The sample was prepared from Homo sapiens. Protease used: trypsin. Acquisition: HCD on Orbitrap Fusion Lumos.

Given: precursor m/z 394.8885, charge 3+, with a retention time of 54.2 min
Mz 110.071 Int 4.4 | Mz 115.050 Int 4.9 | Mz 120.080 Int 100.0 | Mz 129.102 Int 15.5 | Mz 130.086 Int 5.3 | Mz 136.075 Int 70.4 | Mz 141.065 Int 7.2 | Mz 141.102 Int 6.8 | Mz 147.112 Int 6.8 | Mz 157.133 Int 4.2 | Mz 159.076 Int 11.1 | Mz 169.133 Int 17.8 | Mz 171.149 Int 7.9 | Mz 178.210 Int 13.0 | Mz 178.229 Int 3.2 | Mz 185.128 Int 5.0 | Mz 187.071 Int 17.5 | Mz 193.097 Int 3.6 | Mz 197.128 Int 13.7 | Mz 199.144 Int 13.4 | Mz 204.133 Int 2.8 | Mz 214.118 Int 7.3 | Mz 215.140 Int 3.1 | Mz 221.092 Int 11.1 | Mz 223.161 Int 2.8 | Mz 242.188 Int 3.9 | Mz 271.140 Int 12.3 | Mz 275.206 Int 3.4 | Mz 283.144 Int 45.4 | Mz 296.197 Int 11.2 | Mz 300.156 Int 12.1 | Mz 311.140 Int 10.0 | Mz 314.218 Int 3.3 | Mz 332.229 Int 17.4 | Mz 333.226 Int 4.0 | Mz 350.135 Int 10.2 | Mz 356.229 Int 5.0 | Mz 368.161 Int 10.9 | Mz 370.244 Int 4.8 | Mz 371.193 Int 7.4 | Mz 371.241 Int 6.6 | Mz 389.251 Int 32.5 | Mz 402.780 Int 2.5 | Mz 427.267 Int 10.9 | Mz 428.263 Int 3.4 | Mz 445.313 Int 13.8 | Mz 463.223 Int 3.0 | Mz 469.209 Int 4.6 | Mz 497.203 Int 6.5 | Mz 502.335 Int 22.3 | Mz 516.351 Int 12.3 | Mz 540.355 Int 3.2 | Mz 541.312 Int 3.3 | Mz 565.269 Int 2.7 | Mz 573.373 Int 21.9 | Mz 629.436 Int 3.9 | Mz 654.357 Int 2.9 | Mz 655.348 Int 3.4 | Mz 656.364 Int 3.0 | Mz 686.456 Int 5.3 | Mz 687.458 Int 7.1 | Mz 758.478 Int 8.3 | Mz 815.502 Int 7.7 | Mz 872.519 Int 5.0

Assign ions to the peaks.
147.112 y1 +K | 389.251 y2 +K[GG] | 502.335 y3 +L | 573.373 y4 +A | 686.456 y5 +L | 815.502 y6 +E | 872.519 y7 +G | 311.140 b2 +FY | 368.161 b3 +G | 497.203 b4 +E | 129.102 y1-H2O | 130.086 y1-NH3 | 371.241 y2-H2O | 283.144 a2 | 469.209 a4 | 157.133 int LA-CO | 159.076 int GE-CO | 185.128 int LA | 187.071 int GE | 193.097 int YG-CO | 221.092 int YG | 300.156 int GEL | 350.135 int YGE | 356.229 int LK[GG] | 371.193 int GELA | 427.267 int ALK[GG] | 463.223 int YGEL | 120.080 F immonium | 136.075 Y immonium

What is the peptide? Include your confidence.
{"FYGELALK[GG]K": "99%"}

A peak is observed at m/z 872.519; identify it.
The ion y7 accounts for m/z 872.519: the last 7 residues (GELALKK), charge 1+.